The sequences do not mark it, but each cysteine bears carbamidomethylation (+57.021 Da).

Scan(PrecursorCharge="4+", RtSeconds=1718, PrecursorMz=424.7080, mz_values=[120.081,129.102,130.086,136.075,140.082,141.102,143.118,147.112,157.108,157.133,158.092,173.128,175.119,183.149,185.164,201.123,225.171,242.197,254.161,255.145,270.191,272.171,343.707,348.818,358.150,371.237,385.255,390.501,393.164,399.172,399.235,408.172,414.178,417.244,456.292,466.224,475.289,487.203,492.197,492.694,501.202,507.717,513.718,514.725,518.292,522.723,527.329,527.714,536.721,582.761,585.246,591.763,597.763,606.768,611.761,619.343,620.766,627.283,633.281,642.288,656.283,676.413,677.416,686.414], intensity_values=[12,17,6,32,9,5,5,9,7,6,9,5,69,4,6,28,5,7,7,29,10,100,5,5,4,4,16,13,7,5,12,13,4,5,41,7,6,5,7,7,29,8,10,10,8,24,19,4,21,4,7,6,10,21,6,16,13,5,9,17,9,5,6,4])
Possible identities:
* RIESYQEGAPAAIPR + a calcium ion in place of two protons (+37.947 Da) (site open): 0.90
Protein match: Carbonic anhydrase (CA, Q945G8) | Position in protein: 225-239 | Species: Phaeodactylum tricornutum | Measured neutral mass: 1694.803 Da
Peak assignments: 136.075 imm. Y, 157.108 y1-H2O, 158.092 y1-NH3, 175.119 y1, 242.197 a2, 254.161 y2-H2O, 255.145 y2-NH3, 270.191 b2, 272.171 y2, 371.237 a3, 385.255 y3, 399.235 b3, 456.292 y4, 492.197 b8-H2O^2, 492.694 b8-NH3^2, 501.202 b8^2, 527.329 y5, 527.714 b9-H2O^2, 536.721 b9^2, 585.246 b10^2, 611.761 b11-H2O^2, 620.766 b11^2, 656.283 b12^2

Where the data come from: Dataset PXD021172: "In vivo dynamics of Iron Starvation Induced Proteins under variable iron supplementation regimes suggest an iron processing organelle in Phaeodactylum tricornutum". Derived from Phaeodactylum tricornutum. The sample: material: cells. Protease used: trypsin. Spectra from Q Exactive Plus.